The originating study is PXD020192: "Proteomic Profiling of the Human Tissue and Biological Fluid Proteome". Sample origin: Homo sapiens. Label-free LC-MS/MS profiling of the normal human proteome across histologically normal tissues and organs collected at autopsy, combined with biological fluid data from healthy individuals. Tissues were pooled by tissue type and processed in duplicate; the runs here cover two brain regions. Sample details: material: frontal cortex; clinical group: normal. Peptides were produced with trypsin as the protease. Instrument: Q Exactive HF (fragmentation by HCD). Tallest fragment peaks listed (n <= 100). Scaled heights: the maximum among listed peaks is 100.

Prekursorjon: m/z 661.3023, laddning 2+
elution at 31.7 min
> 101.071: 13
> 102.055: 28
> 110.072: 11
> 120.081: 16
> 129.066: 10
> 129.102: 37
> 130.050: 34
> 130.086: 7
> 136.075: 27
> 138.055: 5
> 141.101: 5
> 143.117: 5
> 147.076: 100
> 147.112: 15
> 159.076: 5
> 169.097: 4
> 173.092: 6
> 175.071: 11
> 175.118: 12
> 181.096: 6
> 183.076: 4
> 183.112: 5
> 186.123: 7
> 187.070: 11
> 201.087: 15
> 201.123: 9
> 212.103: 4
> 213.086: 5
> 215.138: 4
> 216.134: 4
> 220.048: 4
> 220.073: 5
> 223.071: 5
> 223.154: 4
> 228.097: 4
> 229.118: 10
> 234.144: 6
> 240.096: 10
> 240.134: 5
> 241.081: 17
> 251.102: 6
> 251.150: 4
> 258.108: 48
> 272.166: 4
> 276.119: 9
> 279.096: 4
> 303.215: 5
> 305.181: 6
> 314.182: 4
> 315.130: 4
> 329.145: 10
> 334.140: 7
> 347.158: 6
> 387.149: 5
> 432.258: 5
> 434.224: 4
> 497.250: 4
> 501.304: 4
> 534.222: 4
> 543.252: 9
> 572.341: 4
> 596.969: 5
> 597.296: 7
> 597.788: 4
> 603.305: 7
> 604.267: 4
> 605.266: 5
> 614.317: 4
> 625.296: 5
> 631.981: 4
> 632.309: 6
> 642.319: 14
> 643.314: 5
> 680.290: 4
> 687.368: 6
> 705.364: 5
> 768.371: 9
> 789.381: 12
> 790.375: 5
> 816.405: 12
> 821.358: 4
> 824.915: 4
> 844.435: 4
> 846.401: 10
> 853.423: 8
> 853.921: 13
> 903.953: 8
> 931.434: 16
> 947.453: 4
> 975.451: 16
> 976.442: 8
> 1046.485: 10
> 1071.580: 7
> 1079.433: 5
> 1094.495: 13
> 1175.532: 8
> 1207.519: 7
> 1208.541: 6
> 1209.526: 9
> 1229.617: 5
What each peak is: y1 +Q = 147.076 | y2 +E = 276.119 | y3 +A = 347.158 | y6 +FGE = 680.290 | b1 +(cam)-K = 186.123 | b2 +Q = 314.182 | b4 +ND = 543.252 | b5 +V = 642.319 | b6 +F = 789.381 | b7 +G = 846.401 | b8 +E = 975.451 | b9 +A = 1046.485 | b10 +E = 1175.532 | y1-H2O = 129.066 | y1-NH3 = 130.050 | y2-H2O = 258.108 | y3-H2O = 329.145 | b5-NH3 = 625.296 | a8 = 947.453 | int. FGE = 334.140 | int. GEAE = 387.149 | Imm-Q = 101.071 | Imm-E = 102.055 | Imm-F = 120.081
First choice: (cam)-KQNDVFGEAEQ
Reliability: 0.35
Not ruled out: K(cam)QNDVFGEAEQ 0.30; KQND(cam)VFGEAEQ 0.10
The peaks do not settle the modification site.